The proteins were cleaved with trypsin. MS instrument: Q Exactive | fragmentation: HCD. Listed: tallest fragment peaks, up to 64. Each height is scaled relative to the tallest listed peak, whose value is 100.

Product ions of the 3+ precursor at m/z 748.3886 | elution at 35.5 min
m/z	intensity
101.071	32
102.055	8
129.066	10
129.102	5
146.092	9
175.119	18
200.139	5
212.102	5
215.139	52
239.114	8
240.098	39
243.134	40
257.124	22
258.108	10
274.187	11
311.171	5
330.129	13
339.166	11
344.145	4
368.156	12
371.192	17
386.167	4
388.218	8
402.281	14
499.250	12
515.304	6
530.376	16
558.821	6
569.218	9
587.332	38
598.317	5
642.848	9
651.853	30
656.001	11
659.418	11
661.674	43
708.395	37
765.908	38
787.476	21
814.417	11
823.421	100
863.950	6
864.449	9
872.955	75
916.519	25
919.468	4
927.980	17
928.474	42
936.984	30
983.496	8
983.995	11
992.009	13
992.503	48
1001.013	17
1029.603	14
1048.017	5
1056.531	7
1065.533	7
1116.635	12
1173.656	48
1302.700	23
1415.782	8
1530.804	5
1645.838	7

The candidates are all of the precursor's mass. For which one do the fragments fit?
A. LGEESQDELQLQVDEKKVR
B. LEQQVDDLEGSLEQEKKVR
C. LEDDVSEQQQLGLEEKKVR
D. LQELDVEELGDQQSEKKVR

The answer is LEQQVDDLEGSLEQEKKVR, option B. Matched fragment ions of the b and y series: 6 for A, 29 for B, 8 for C and 8 for D.

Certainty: 0.99
Peaks accounted for:
- 823.421: y14(2+)
- 872.955: y15(2+)
- 215.139: a2
- 1173.656: y10
- 992.503: y17-NH3(2+)
- 928.474: y16-NH3(2+)
- 243.134: b2
- 240.098: internal EQ-H2O
- 587.332: y10(2+)
- 765.908: y13(2+)
- 708.395: y12(2+)
- 101.071: imm Q
- 651.853: y11(2+)
- 936.984: y16(2+)
- 916.519: y7
- 1302.700: y11
- 257.124: internal QQ
- 787.476: y6
- 175.119: y1
- 371.192: b3
- 927.980: y16-H2O(2+)
- 1001.013: y17(2+)
- 530.376: y4
- 1029.603: y8
- 402.281: y3
- 330.129: internal VDD
- 992.009: y17-H2O(2+)
- 368.156: internal EQQ-H2O
- 1116.635: y9
- 499.250: b4
- 814.417: y14-H2O(2+)
- 659.418: y5
- 274.187: y2
- 258.108: internal EQ
- 642.848: y11-H2O(2+)
- 864.449: y15-NH3(2+)
- 102.055: imm E
- 1415.782: y12
- 1645.838: y14
- 1065.533: y18(2+)
- 1056.531: y18-H2O(2+)
- 558.821: y9(2+)
- 863.950: y15-H2O(2+)
- 515.304: y8(2+)
- 598.317: b5
- 1530.804: y13
- 344.145: internal DDL
- 386.167: internal EQQ